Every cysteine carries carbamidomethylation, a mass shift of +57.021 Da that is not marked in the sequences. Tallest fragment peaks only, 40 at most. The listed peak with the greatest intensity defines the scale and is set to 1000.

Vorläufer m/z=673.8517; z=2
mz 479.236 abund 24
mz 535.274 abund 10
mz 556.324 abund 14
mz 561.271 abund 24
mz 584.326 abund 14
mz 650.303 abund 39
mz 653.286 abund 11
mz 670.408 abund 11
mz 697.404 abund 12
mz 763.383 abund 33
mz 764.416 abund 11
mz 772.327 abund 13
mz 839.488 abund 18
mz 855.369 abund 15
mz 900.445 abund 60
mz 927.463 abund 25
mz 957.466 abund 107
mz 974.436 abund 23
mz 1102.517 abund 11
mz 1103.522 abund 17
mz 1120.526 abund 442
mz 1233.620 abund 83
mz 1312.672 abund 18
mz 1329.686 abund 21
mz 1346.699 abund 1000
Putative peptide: IIYGHLDDATTK
Chance of being right: 0.99
Modifications: none | Monoisotopic mass: 1345.6878 Da | Cleavages seen: 8 of 11 | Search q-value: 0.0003 | Order not fixed by the main ion series: A9-K12
Peak identities: {"479.24": "y9(2+)", "535.27": "y5", "556.32": "a5", "584.33": "b5", "650.30": "y6", "697.40": "b6", "763.38": "y7", "900.45": "y8", "927.46": "b8", "957.47": "y9", "1102.52": "y10-H2O", "1103.52": "y10-NH3", "1120.53": "y10", "1233.62": "y11", "1346.70": "p"}

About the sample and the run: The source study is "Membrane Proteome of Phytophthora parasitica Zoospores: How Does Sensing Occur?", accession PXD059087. Species of origin: Phytophthora nicotianae. Proteins were digested with trypsin. The data come from timsTOF Pro.